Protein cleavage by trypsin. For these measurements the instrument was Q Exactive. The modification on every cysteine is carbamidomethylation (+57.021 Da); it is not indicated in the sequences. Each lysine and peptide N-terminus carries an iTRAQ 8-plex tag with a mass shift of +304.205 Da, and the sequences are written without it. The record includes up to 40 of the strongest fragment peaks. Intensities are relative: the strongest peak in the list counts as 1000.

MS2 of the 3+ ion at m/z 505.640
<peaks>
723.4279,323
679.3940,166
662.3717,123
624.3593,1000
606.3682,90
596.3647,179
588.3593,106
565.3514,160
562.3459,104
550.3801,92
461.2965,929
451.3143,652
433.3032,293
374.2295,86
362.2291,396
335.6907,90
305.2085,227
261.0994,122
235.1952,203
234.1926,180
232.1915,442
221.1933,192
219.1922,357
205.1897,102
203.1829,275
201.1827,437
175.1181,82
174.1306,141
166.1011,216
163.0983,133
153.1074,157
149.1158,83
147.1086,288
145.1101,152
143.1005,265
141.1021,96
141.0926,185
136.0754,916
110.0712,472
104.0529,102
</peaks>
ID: GVYVLNNK (prob. 99%)
Modified residues: only the fixed ones
Formula: C55[13C]14H115N17[15N]2O18
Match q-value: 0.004
Measured neutral mass: 1513.898 Da
Fragment matches: {"immonium Y": 136.0754, "cleaved tag": 305.2085, "b1": 362.2291, "a2": 433.3032, "y1": 451.3143, "b2": 461.2965, "y2": 565.3514, "a3": 596.3647, "b3": 624.3593, "y3-NH3": 662.3717, "y3": 679.3940, "b4": 723.4279}